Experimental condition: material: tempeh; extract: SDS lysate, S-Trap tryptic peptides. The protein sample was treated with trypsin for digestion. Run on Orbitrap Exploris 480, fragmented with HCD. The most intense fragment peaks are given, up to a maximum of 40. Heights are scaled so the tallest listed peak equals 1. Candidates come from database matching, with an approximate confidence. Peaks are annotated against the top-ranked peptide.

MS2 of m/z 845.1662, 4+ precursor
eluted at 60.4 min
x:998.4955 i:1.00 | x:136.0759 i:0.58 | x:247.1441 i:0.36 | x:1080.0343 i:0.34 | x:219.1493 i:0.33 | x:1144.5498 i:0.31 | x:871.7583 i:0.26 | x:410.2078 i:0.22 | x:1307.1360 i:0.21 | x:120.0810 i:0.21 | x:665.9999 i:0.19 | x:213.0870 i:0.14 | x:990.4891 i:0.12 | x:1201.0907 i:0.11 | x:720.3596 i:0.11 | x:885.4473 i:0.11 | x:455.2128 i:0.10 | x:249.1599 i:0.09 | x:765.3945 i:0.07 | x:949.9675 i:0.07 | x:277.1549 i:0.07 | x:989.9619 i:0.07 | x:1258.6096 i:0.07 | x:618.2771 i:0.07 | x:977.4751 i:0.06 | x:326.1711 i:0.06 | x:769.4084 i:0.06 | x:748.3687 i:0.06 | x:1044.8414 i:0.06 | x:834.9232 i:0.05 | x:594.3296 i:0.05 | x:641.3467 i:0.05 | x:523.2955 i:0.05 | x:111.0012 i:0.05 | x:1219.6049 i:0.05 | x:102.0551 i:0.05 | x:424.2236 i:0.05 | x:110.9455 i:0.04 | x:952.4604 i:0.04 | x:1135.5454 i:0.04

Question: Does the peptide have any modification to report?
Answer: No, none to report.

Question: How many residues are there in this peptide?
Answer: It has 29 residues.

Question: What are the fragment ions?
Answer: E immonium = 102.0551; F immonium = 120.0810; Y immonium = 136.0759; internal-PD = 213.0870; a2 = 219.1493; b2 = 247.1441; internal-YL-CO = 249.1599; internal-YL = 277.1549; internal-PDI = 326.1711; b3 = 410.2078; internal-FYL = 424.2236; internal-PDIE = 455.2128; b4 = 523.2955; b5 = 594.3296; internal-PDIEY = 618.2771; y6 = 641.3467; y17+++ = 665.9999; y18+++ = 720.3596; b7-NH3 = 748.3687; b7 = 765.3945; y13++ = 769.4084; y14++ = 834.9232; y22+++ = 871.7583; y15++ = 885.4473; y16++ = 949.9675; y25+++ = 952.4604; b9 = 977.4751; y17++ = 998.4955; y18++ = 1080.0343; y19-H2O++ = 1135.5454; y19++ = 1144.5498; y20++ = 1201.0907; b11 = 1219.6049; y21++ = 1258.6096; y22++ = 1307.1360

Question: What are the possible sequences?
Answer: VFYLAGNPDIEYPETMQQQQQQKSHGGRK [99%]

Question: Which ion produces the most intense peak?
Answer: The peak at m/z 998.4955 is y17++: the last 17 residues (PETMQQQQQQKSHGGRK), charge 2+.

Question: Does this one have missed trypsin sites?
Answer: Cleavage was missed after K23 and R28, for a total of 2.

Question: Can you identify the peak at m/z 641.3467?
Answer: The peak at m/z 641.3467 is assigned to y6, which represents the last 6 residues (SHGGRK), charge 1+.

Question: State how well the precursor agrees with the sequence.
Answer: That is an error of +2.9 ppm, since the calculated m/z is 845.1637.